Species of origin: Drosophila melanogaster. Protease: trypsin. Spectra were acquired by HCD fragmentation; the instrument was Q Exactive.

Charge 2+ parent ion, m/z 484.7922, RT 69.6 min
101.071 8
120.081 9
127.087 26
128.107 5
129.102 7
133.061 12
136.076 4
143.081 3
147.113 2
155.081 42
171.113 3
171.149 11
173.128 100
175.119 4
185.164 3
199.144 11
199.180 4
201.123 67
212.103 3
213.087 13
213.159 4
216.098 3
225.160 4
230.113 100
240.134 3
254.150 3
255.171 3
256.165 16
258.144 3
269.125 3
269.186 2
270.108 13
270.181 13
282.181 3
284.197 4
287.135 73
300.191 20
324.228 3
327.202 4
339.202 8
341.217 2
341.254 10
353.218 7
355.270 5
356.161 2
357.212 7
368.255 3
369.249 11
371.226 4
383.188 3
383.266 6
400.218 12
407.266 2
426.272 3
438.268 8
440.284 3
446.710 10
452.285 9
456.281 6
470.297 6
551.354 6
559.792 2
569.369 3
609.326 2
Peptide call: TVVVGLIGPN
How sure: strong, 95%
Competing matches: -
Monoisotopic mass: 967.5702 Da | Error: -0.4 ppm | Share of listed intensity explained: 78% | Cleavages seen: 7 of 9 | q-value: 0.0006 | Protein: DNA-binding protein modulo (mod, P13469) | Organism: Drosophila melanogaster | Observed mass: 967.570 Da | Stretches of unproven order: T1-V2, V4-G5
Explained peaks: 133.06 y1 | 230.11 y2 | 287.14 y3 | 400.22 y4 | 201.12 b2 | 300.19 b3 | 456.28 b5 | 569.37 b6 | 212.10 y2-18 | 213.09 y2-17 | 269.13 y3-18 | 270.11 y3-17 | 383.19 y4-17 | 282.18 b3-18 | 438.27 b5-18 | 551.35 b6-18 | 173.13 a2 | 127.09 GP-28 internal | 155.08 GP internal | 171.11 GL internal | 171.15 VV-28 internal | 199.14 VV internal | 256.17 VVG internal | 270.18 VGL internal | 284.20 GLI internal | 341.22 GLIG internal | 369.25 VVGL internal | 383.27 VGLI internal